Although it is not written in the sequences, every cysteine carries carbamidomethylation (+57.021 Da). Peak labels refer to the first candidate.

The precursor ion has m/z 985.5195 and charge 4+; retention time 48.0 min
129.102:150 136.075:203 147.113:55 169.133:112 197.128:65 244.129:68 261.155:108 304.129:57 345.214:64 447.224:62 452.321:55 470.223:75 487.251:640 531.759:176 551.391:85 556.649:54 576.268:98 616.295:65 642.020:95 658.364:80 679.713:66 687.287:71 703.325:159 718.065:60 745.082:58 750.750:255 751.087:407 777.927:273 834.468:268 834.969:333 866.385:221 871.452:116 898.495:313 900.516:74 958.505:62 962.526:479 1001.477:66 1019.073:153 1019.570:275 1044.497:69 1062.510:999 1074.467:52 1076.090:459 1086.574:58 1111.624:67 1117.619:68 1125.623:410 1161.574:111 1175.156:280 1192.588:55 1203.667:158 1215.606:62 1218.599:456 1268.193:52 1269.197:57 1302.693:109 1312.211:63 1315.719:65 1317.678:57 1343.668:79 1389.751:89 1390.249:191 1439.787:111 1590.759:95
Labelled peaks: {"y1 +K": 147.113, "y2 +N": 261.155, "y4 +PE": 487.251, "y4²⁺": 244.129, "y5 +E": 616.295, "y6 +S": 703.325, "y7 +Y": 866.385, "y9 +PV": 1062.510, "y9²⁺": 531.759, "y10 +V": 1161.574, "y11 +G": 1218.599, "y12 +V": 1317.678, "y15 +GES": 1590.759, "b4": 452.321, "b5 +V": 551.391, "b11": 1315.719, "b11²⁺": 658.364, "b14²⁺ +PAA": 777.927, "b15²⁺ +I": 834.468, "b15³⁺": 556.649, "b16²⁺ +Q": 898.495, "b17²⁺ +Q": 962.526, "b17³⁺": 642.020, "b18²⁺ +L": 1019.073, "b18³⁺": 679.713, "b19²⁺ +N": 1076.090, "b20²⁺ +V": 1125.623, "b20³⁺": 750.750, "b21²⁺ +V": 1175.156, "b22²⁺ +G": 1203.667, "b23²⁺ +E": 1268.193, "b26²⁺ +SVG": 1389.751, "y1-H2O": 129.102, "y4-NH3": 470.223, "y9-H2O": 1044.497, "b24-H2O²⁺": 1302.693, "VP-CO internal": 169.133, "VP internal": 197.128, "PVYS internal": 447.224, "PVYSE internal": 576.268, "imm. Y": 136.075, "b20³⁺ M+1": 751.087, "b15²⁺ M+1": 834.969, "b18²⁺ M+1": 1019.570, "b26²⁺ M+1": 1390.249}
Peptide call: KPLLVACDVYRPAAIQQLNVVGESVGVPVYSEPENK (99%)
Calculated monoisotopic mass: 3938.0612 Da
Mass error: -3.1 ppm
Protein: Signal recognition particle protein (ffh, A0A2M8TPJ8)
Residues: 130-165
Organism: Prevotella intermedia
Neutral mass: 3938.049 Da
Residues the ladder does not order: K1-L4, A6-R11, P12-A14, P28-V29, P33-E34

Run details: The analysed material came from Prevotella intermedia ATCC 25611 = DSM 20706. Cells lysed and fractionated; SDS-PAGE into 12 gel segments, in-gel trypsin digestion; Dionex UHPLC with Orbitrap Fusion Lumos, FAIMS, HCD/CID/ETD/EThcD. Experimental condition: strain: ATCC 25611. Cleavage enzyme: trypsin. Instrument used: Orbitrap Fusion Lumos.